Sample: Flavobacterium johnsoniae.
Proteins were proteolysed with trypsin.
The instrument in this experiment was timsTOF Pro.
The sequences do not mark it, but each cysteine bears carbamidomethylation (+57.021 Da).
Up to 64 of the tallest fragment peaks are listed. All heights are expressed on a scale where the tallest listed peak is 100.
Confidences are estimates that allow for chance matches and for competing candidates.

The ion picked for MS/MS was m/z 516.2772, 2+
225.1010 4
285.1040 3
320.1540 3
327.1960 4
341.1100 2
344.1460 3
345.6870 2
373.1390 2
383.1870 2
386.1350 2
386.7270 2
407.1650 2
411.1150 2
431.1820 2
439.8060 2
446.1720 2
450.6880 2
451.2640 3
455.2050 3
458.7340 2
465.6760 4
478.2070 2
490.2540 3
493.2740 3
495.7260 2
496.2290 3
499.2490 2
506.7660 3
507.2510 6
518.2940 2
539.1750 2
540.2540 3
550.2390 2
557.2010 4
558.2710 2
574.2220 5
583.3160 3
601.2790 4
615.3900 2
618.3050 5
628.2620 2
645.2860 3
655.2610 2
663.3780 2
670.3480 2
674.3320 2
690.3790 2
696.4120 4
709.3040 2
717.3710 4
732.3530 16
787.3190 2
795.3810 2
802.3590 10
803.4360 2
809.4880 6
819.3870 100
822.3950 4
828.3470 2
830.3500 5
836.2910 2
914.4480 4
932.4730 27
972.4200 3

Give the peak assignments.
490.2540 → y4
618.3050 → y5
732.3530 → y6
819.3870 → y7
932.4730 → y8
601.2790 → y5-NH3
802.3590 → y7-NH3
914.4480 → y8-H2O
344.1460 → internal-DEV
373.1390 → internal-QDE

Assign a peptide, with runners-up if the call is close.
* VLSNQDEVK - strong, 90%

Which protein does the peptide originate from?
Trigger factor (SAMN05444388_101211, A0A1M5G1I2), residues 394 to 402.

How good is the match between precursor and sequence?
Calculated m/z 516.2720 implies an error of +10.0 ppm.

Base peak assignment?
m/z 819.3870 represents y7, namely the last 7 residues (SNQDEVK), charge 1+.